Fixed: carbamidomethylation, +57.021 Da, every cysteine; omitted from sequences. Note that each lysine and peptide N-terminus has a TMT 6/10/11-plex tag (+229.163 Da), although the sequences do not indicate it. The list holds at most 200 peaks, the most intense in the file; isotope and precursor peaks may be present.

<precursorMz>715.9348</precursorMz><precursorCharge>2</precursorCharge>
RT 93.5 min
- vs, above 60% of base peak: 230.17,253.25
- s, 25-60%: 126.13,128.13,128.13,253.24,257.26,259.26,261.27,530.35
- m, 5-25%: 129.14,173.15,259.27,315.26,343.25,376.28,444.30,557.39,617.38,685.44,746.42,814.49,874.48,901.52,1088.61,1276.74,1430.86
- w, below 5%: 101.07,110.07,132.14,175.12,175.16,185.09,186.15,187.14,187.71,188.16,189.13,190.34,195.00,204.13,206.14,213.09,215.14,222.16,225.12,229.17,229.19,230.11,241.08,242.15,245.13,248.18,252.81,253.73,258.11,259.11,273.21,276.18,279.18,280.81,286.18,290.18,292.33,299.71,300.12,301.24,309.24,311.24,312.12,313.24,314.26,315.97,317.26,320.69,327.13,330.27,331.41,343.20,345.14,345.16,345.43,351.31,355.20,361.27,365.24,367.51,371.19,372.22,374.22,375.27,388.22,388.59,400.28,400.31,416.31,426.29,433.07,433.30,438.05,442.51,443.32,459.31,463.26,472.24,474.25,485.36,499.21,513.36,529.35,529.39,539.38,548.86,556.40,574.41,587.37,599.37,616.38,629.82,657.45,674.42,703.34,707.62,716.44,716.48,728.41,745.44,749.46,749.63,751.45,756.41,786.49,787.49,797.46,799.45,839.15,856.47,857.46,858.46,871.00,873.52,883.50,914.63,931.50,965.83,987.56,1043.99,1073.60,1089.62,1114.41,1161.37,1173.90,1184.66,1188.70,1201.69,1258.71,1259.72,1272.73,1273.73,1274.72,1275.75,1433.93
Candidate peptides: {"ITIQESPGK": "almost certain"}
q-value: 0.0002; Protein: DNA replication licensing factor MCM2 (MGAL_10B053818, A0A8B6EC17); Organism: Mytilus galloprovincialis; Neutral mass: 1429.855 Da; Residues whose order the peaks leave open: none
Annotated peaks: 101.07 [imm Q], 126.13 [reporter], 128.13 [reporter], 128.13 [reporter], 129.14 [reporter], 230.17 [tag ion], 315.26 [a1], 327.13 [int. QES-H2O], 343.20 [int. TIQ], 343.25 [b1], 345.14 [int. QES], 371.19 [int. IQE], 376.28 [y1], 416.31 [a2], 426.29 [b2-H2O], 433.30 [y2], 444.30 [b2], 472.24 [int. TIQE], 529.39 [a3], 530.35 [y3], 539.38 [b3-H2O], 557.39 [b3], 599.37 [y4-H2O], 617.38 [y4], 657.45 [a4], 685.44 [b4], 728.41 [y5-H2O], 746.42 [y5], 786.49 [a5], 787.49 [a5 isotope], 797.46 [b5-NH3], 814.49 [b5], 856.47 [y6-H2O], 857.46 [y6-NH3], 858.46 [y6-NH3 isotope], 873.52 [a6], 874.48 [y6], 883.50 [b6-H2O], 901.52 [b6], 987.56 [y7], 1088.61 [y8], 1089.62 [y8 isotope], 1430.86 [prec]

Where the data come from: Origin (species): Mytilus galloprovincialis. Sample conditions: material: oocytes; multiplexed conditions: seawater control, DMSO 1.5 M, ethylene glycol 1.5 M, each cryoprotectant with flash freezing or monitored slow freezing; fraction: 5. The sample was digested using trypsin. Acquired on LTQ Orbitrap Elite.